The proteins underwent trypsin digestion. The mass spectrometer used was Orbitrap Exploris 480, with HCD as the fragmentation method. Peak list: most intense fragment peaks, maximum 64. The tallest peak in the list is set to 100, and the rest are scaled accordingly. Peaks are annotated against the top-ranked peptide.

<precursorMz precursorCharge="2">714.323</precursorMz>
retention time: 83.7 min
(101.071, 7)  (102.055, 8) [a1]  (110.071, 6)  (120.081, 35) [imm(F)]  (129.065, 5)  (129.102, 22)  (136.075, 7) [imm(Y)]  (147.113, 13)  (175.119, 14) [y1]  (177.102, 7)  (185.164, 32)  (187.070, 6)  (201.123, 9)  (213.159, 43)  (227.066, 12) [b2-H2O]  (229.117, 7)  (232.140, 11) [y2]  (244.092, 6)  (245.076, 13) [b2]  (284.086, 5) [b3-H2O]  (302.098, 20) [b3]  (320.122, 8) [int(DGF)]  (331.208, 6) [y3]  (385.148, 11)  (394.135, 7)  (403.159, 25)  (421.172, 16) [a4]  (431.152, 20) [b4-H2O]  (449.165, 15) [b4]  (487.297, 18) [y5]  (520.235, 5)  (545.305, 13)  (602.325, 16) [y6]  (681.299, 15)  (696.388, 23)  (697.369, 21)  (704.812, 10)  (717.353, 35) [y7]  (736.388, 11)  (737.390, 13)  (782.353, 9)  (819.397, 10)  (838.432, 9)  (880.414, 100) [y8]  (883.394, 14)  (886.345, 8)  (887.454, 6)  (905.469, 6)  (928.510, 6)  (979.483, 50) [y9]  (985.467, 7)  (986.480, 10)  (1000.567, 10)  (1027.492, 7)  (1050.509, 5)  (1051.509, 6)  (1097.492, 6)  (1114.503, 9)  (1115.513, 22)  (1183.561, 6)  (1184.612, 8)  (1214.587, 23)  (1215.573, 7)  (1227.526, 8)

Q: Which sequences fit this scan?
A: EDGFVYDDGVVGR
P(correct): 0.99

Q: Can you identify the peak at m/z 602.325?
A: It is y6 at m/z 602.325: the last 6 residues (DGVVGR), charge 1+.

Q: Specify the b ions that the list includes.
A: b2, b3 and b4.

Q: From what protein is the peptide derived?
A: Sarcosine oxidase alpha subunit (soxA1, Q1MBS1, Rhizobium johnstonii), residues 704 to 716; it is shared, with other genes numbering 18.

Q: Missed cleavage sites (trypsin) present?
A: No site was missed.